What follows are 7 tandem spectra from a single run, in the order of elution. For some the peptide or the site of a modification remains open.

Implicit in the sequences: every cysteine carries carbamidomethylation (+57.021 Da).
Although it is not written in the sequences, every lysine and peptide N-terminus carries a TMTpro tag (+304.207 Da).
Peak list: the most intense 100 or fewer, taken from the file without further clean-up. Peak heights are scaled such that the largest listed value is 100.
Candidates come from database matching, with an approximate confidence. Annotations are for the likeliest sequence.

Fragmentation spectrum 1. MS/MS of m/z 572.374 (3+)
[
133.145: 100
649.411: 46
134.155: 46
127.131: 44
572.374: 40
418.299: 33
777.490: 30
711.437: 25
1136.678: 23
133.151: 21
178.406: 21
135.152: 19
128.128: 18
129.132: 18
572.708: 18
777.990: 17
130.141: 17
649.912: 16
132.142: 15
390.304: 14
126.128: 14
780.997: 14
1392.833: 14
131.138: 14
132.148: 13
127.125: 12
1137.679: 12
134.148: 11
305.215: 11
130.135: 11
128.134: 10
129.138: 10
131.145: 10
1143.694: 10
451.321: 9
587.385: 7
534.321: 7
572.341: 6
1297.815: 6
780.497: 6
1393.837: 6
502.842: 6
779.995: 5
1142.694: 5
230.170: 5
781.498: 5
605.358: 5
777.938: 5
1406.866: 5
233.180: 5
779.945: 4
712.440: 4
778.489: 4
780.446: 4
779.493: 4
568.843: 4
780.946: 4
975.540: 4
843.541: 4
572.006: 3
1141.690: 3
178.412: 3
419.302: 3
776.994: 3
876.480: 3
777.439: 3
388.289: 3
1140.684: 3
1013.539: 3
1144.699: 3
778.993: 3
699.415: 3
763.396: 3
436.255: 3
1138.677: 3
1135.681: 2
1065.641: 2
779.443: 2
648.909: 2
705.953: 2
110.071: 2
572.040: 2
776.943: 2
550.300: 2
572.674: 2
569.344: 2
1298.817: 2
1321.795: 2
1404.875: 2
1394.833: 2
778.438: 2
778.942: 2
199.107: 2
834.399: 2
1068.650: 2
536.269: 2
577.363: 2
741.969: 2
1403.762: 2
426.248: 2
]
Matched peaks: 126.128 [reporter ion], 127.125 [reporter ion], 127.131 [reporter ion], 128.128 [reporter ion], 128.134 [reporter ion], 129.132 [reporter ion], 129.138 [reporter ion], 130.135 [reporter ion], 130.141 [reporter ion], 131.138 [reporter ion], 131.145 [reporter ion], 132.142 [reporter ion], 132.148 [reporter ion], 133.145 [reporter ion], 133.151 [reporter ion], 134.148 [reporter ion], 134.155 [reporter ion], 135.152 [reporter ion], 305.215 [cleaved tag], 390.304 [a1], 418.299 [b1], 419.302 [b1 M+1], 451.321 [y1], 502.842 [b4++], 572.374 [p+++], 572.708 [p+++ M+1], 587.385 [internal PGK], 649.411 [y6++], 649.912 [y6++ M+1], 711.437 [y3], 712.440 [y3 M+1], 1297.815 [y6], 1298.817 [y6 M+1]
Peptide call: IPGKPYK
Probability: 75%
Alternative assignments: other, probability 25%

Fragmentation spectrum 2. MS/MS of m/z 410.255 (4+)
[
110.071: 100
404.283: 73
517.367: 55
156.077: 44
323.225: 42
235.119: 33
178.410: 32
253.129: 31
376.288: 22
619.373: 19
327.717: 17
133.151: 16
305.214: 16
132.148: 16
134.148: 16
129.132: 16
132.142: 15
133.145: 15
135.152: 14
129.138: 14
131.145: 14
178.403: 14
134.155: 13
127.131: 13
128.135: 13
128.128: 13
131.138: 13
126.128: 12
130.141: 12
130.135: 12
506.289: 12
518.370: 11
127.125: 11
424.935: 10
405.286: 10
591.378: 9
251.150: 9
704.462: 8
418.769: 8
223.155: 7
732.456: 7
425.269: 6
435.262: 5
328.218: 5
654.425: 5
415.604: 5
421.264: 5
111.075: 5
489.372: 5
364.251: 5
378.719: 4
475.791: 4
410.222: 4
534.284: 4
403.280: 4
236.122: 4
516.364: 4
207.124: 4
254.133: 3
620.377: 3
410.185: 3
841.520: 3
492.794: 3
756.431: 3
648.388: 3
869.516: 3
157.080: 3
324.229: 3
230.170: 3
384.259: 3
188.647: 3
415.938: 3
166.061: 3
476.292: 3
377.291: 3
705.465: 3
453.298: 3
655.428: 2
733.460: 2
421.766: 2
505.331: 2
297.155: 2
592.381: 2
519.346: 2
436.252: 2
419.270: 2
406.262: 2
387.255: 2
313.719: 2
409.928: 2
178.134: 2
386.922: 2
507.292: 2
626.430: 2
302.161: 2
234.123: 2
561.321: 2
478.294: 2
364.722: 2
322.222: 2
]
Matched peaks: no ion series assigned
Peptide call: none found

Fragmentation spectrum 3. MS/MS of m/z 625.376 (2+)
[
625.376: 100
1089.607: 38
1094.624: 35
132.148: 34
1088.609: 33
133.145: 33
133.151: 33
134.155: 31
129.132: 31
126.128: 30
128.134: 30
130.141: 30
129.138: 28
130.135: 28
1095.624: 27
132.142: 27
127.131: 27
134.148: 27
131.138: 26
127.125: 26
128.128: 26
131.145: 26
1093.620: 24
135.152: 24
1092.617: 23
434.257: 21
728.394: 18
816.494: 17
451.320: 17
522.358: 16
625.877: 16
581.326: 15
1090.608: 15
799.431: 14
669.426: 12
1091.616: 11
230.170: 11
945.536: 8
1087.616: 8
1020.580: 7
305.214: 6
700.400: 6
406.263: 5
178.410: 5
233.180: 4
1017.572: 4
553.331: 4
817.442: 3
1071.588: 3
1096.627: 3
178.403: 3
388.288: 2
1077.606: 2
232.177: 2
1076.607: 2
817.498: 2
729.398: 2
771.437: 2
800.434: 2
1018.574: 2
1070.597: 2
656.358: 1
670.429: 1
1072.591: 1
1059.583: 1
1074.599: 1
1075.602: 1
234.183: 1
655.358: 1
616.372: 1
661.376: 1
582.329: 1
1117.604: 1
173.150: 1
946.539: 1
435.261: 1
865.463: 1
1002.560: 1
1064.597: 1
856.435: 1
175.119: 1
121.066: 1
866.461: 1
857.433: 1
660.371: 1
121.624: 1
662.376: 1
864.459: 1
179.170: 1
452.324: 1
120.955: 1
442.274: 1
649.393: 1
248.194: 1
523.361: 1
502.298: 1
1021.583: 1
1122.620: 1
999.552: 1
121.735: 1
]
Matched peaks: no ion series assigned
Peptide call: unidentified

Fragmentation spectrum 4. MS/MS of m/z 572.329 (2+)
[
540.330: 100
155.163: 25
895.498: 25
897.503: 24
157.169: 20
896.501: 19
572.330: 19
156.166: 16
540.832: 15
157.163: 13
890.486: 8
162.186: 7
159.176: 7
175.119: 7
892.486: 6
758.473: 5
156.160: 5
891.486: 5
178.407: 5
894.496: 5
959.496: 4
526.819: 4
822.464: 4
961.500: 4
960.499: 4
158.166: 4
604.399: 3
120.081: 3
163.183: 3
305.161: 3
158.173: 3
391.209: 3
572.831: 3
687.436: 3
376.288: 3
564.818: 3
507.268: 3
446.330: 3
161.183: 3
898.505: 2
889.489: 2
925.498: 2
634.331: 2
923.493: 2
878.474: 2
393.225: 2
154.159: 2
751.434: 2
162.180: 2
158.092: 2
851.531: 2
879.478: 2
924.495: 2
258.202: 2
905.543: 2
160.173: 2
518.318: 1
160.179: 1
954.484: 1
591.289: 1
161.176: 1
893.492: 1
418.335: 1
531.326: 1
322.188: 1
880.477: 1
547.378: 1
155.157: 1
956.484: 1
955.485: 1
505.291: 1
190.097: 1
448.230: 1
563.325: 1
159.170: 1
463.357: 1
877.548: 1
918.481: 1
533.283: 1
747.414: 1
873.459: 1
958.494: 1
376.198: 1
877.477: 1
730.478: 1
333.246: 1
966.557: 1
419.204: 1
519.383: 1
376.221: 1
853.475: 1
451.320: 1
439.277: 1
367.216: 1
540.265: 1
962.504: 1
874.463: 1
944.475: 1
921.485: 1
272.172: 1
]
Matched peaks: 120.081 [F immonium], 158.092 [y1-NH3], 175.119 [y1], 305.161 [y2-NH3], 322.188 [y2], 376.198 [y3-NH3], 393.225 [y3], 505.291 [b2], 563.325 [p-H2O++], 572.330 [p++], 572.831 [p++ M+1], 751.434 [b4], 822.464 [b5]
Peptide call: EAFVAFR
Probability: 60%
Alternative assignments: other, probability 40%

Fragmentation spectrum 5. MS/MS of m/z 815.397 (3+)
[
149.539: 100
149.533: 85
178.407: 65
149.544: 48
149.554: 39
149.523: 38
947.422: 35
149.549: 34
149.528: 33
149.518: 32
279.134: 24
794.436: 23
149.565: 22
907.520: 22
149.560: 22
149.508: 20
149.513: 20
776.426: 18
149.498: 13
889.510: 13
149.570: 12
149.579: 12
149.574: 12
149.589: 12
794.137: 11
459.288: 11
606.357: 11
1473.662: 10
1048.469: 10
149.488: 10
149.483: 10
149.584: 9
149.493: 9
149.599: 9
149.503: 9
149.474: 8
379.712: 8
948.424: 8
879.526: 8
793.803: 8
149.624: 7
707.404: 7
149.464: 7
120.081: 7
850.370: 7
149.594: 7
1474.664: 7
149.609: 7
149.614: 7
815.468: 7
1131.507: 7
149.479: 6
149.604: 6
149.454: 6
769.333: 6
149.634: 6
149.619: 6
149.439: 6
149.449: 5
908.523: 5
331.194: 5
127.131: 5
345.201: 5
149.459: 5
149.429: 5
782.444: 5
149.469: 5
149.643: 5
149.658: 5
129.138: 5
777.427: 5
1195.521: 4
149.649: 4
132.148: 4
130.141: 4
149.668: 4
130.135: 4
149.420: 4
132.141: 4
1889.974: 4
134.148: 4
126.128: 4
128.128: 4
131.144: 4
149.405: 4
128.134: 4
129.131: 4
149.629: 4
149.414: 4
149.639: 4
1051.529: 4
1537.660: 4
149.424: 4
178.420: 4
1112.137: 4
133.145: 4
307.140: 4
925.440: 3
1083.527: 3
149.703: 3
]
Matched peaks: no ion series assigned
Peptide call: not identified

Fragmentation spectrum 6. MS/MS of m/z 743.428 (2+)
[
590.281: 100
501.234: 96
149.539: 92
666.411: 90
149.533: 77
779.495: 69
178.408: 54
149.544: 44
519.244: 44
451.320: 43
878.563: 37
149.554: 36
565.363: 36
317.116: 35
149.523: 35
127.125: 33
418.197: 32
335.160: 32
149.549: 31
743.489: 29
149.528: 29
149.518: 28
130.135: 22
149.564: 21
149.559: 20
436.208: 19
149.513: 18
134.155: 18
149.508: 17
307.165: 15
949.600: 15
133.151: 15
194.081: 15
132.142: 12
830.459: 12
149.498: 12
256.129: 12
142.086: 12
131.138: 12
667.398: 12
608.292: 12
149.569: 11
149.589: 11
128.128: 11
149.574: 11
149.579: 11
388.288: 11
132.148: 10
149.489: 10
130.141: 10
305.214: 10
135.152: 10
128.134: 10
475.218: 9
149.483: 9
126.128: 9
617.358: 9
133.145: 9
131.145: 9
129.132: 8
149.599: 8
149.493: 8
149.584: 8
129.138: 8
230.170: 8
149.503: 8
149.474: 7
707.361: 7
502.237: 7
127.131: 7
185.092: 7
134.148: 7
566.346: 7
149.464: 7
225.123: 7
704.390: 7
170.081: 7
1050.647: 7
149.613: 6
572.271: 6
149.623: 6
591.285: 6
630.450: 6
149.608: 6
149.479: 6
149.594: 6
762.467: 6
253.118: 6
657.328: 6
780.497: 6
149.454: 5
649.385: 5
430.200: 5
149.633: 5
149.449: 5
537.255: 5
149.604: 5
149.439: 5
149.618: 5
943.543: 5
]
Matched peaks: no ion series assigned
Peptide call: none found

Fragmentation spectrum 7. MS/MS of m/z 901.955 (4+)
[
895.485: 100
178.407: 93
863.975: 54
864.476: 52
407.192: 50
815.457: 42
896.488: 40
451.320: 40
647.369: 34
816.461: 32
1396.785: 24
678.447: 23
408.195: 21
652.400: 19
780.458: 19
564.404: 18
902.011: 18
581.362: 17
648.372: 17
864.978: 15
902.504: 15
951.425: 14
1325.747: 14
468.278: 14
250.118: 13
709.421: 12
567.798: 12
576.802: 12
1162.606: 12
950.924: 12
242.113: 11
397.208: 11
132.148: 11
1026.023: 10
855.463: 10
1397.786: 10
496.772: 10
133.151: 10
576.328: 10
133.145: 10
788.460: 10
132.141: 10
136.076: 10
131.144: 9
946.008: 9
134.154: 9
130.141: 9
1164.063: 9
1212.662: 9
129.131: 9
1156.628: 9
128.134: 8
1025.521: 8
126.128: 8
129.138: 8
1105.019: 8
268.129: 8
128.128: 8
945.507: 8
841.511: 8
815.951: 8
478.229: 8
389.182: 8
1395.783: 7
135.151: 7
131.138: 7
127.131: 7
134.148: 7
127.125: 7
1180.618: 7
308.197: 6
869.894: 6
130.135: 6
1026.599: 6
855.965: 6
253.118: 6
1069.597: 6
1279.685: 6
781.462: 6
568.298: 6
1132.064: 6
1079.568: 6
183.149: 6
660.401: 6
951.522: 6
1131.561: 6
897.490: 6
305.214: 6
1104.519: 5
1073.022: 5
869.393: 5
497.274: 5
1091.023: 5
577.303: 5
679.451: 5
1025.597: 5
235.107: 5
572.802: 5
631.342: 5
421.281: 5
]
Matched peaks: no ion series assigned
Peptide call: unidentified

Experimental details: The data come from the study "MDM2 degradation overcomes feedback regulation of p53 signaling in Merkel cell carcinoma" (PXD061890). The specimen is from Homo sapiens. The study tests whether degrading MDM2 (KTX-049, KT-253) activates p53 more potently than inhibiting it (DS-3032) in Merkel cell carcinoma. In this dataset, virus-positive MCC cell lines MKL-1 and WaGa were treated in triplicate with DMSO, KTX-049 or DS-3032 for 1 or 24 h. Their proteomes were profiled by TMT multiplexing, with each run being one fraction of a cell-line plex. Proteins were cut into peptides with trypsin. Fragmentation was carried out by HCD, with Orbitrap Fusion Lumos as the instrument.